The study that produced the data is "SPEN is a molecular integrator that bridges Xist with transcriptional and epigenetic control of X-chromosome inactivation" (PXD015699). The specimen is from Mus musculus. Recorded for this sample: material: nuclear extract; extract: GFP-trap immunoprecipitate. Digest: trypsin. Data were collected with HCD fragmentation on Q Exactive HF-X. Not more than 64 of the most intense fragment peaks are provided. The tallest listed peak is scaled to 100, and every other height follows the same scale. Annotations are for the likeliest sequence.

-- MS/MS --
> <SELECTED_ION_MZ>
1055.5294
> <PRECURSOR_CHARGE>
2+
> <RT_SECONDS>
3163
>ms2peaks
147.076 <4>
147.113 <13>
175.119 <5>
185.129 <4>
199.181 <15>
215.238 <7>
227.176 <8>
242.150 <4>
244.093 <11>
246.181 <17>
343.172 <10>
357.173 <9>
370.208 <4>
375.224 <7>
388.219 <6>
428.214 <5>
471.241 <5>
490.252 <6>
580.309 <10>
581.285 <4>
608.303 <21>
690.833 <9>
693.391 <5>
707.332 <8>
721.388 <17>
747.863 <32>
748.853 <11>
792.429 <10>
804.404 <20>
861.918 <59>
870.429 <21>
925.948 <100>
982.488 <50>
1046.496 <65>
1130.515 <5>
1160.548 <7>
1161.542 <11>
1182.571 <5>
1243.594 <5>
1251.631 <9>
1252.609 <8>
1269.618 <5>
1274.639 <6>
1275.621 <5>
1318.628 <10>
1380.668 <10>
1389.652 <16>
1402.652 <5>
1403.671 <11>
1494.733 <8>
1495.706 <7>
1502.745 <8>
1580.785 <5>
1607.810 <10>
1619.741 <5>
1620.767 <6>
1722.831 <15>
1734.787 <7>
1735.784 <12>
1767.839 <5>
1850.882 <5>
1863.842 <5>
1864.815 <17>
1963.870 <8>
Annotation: 147.08 y2, 388.22 y4, 1318.63 y12, 1389.65 y13, 1502.75 y14, 227.18 b2, 471.24 b4, 608.30 b5, 721.39 b6, 792.43 b7, 1251.63 b11, 1380.67 b12, 747.86 b13++, 1607.81 b14, 804.40 b14++, 1722.83 b15, 861.92 b15++, 1850.88 b16, 925.95 b16++, 982.49 b17++, 242.15 y3-H2O, 370.21 y4-H2O, 199.18 a2, 580.31 a5, 693.39 a6, 185.13 int. LA, 244.09 int. EN, 428.21 int. DQLA
Best candidate: IIEDHLASRSEENIDQLAG
ID confidence: almost certain
Precursor mass error: +4.9 ppm | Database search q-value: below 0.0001 | Source protein: Histone PARylation factor 1 (Hpf1, Q8CFE2) | Taxon: Mus musculus